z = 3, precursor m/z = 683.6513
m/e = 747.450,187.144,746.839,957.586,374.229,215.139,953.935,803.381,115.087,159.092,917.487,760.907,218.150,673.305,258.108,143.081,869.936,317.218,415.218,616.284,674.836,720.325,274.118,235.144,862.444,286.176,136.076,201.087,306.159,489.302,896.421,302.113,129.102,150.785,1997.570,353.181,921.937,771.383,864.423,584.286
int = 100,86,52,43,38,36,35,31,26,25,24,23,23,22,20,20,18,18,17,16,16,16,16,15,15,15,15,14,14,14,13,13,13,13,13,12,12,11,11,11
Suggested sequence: AADWLFNHM(+15.99)DDLDTAVAK
Posterior probability: 99%
Modified residues: oxidation on M9
Calculated mass: 2047.9309 Da
Mass error: +0.6 ppm
Share of listed intensity explained: 40%
Cleavages seen: 9 of 17
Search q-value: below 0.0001
Observed mass: 2047.932 Da
Peak labels: 218.150 y2+, 317.218 y3+, 489.302 y5+, 616.284 y11++, 673.305 y12++, 746.839 y13++, 803.381 y14++, 896.421 y15++, 953.935 y16++, 143.081 b2+, 258.108 b3+, 129.102 y1-H2O+, 584.286 y11-CH4SO++, 771.383 y14-CH4SO++, 864.423 y15-CH4SO++, 921.937 y16-CH4SO++, 115.087 a2+, 159.092 imm. W

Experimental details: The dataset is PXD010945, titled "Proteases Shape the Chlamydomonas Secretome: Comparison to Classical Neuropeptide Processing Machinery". The sample is from Chlamydomonas reinhardtii. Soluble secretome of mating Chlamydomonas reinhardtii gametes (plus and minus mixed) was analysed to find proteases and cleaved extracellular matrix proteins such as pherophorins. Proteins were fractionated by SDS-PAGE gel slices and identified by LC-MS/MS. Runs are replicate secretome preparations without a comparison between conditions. Soluble mating secretome separated by SDS-PAGE, gel slices in-gel digested with trypsin; nanoUPLC C18 reversed-phase, 3-35% acetonitrile gradient, Orbitrap Fusion DDA; Mascot search. Sample details: material: soluble secretome of mating gametes; extract: SDS-PAGE gel slice, tryptic digest. For digestion, trypsin was used. The spectra were recorded on Orbitrap Fusion.